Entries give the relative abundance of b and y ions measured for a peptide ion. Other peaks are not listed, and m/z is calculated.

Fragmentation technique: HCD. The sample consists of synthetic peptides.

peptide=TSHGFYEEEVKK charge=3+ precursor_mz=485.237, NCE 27
147.113 29 y1
189.087 40 b2
275.208 16 y2
316.684 10 y5²⁺
326.146 17 b3
374.276 25 y3
381.206 8 y6²⁺
383.167 8 b4
411.674 22 b7²⁺
462.737 18 y7²⁺
503.319 36 y4
564.782 40 y9²⁺
632.361 67 y5
633.312 100 y10²⁺
676.828 19 y11²⁺
693.299 30 b6
761.404 30 y6
822.342 30 b7

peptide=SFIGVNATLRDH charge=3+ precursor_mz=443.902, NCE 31
156.077 87 y1
235.108 88 b2
271.104 11 y2
321.172 5 y5²⁺
356.690 7 y6²⁺
413.712 66 y7²⁺
427.205 25 y3
463.246 20 y8²⁺
491.757 100 y9²⁺
504.282 11 b5
540.289 47 y4
548.299 42 y10²⁺
641.337 86 y5
689.362 13 b7
712.374 59 y6
826.417 99 y7
925.485 8 y8
982.506 32 y9

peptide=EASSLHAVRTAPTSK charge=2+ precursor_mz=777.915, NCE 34
147.113 12 y1
201.087 13 b2
234.145 33 y2
288.119 4 b3
335.193 5 y3
375.151 9 b4
432.245 67 y4
488.235 3 b5
503.282 10 y5
534.301 49 y10²⁺
562.296 14 b11²⁺
590.844 9 y11²⁺
604.330 3 y6
625.294 23 b6
634.359 18 y12²⁺
661.347 12 b13²⁺
677.875 37 y13²⁺
696.331 22 b7
704.863 22 b14²⁺
713.394 18 y14²⁺
760.431 48 y7
795.400 11 b8
859.500 41 y8
930.537 91 y9
951.501 4 b9
1052.548 9 b10
1067.596 100 y10
1123.585 39 b11
1180.680 10 y11
1267.712 5 y12
1321.686 4 b13
1354.744 8 y13
1408.718 4 b14

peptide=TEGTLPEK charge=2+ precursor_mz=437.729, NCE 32
147.113 13 y1
231.098 26 b2
276.155 6 y2
288.119 4 b3
373.208 100 y3
389.167 1 b4
486.292 9 y4
502.251 1 b5
587.340 2 y5
644.361 44 y6
773.404 6 y7

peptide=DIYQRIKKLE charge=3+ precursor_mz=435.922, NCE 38
148.060 88 y1
229.118 22 b2
261.145 96 y2
315.713 1 y5²⁺
389.239 37 y3
392.182 1 b3
393.763 10 y6²⁺
457.793 50 y7²⁺
517.334 8 y4
523.311 1 b8²⁺
539.324 100 y8²⁺
579.853 1 b9²⁺
595.866 2 y9²⁺
630.419 3 y5
676.341 2 b5
786.520 9 y6
914.578 8 y7
917.520 1 b7
1077.641 1 y8

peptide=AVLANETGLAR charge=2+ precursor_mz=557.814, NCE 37
171.113 70 b2
175.119 18 y1
246.156 7 y2
284.197 29 b3
355.234 2 b4
359.240 3 y3
380.701 1 y7²⁺
416.262 24 y4
472.762 1 y9²⁺
517.309 50 y5
598.320 1 b6
646.352 26 y6
699.367 1 b7
760.395 82 y7
831.432 100 y8
944.516 56 y9
1043.584 1 y10

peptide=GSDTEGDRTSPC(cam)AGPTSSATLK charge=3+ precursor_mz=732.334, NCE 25
145.061 7 b2
147.113 5 y1
260.088 9 b3
361.135 15 b4
402.727 37 y8²⁺
431.237 6 y9²⁺
466.756 4 y10²⁺
490.178 7 b5
519.314 5 y5
552.234 6 b11²⁺
595.298 88 y12²⁺
606.346 9 y6
632.249 19 b12²⁺
638.814 7 y13²⁺
667.768 18 b13²⁺
696.278 25 b14²⁺
707.393 7 y7
767.388 5 y15²⁺
804.446 49 y8
824.902 7 y16²⁺
853.412 100 y17²⁺
861.468 63 y9
917.934 41 y18²⁺
919.375 6 b9
932.505 34 y10
968.457 27 y19²⁺
1006.407 44 b10
1025.971 13 y20²⁺
1189.588 12 y12
1334.528 8 b13
1391.549 8 b14

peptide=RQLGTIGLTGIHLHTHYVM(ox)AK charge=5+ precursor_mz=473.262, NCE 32
147.113 22 y1
218.150 7 y2
228.140 10 b4²⁺
278.664 8 b5²⁺
285.167 47 b2
314.162 3 y5²⁺
365.185 13 y3
382.692 14 y6²⁺
398.251 23 b3
418.213 15 y10³⁺
433.215 7 y7²⁺
455.272 64 b4
455.908 5 y11³⁺
464.254 13 y4
474.915 18 y12³⁺
501.745 11 y8²⁺
508.598 69 y13³⁺
546.292 17 y14³⁺
556.320 100 b5
558.287 15 y9²⁺
565.300 48 y15³⁺
579.329 6 b16³⁺
626.816 39 y10²⁺
627.317 44 y5
683.358 12 y11²⁺
711.869 32 y12²⁺
726.426 7 b7
762.393 65 y13²⁺
764.376 11 y6
847.446 15 y15²⁺
865.424 6 y7
1002.483 9 y8
1115.567 4 y9